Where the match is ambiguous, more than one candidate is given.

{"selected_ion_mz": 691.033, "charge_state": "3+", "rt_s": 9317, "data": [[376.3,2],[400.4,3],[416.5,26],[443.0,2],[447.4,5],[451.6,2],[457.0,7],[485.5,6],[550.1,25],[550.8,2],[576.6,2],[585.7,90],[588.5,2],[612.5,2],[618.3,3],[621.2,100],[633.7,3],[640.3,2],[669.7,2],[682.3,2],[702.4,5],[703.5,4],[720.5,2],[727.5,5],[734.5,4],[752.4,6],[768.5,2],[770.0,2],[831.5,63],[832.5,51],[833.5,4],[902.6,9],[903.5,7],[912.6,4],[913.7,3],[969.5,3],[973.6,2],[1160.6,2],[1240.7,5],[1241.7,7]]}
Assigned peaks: 734.5 y6 | 831.5 y7 | 416.5 y7++ | 902.6 y8 | 973.6 y9 | 702.4 b4 | 912.6 b6 | 969.5 b7 | 550.1 b8++ | 585.7 b9++ | 1240.7 b10 | 621.2 b10++
Leading candidate: (+229.16)-TAWNPLGEAAPPGELYR (confidence 99%)
Mods: a TMT 6/10/11-plex tag on the N-terminus
Molecular formula: C92[13C]4H144N23[15N]O27
Calculated monoisotopic mass: 2070.0737 Da
Intensity explained: 70%
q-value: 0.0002
Measured neutral mass: 2070.077 Da
Stretches of unproven order: T1-N4, P5-L6, P12-R17

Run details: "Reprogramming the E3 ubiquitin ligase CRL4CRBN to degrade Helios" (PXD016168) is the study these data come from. The sample was sourced from Homo sapiens. Digestion protease: trypsin. MS instrument: Orbitrap Fusion Lumos | fragmentation: CID. Fragment m/z values are accurate only to about 0.5.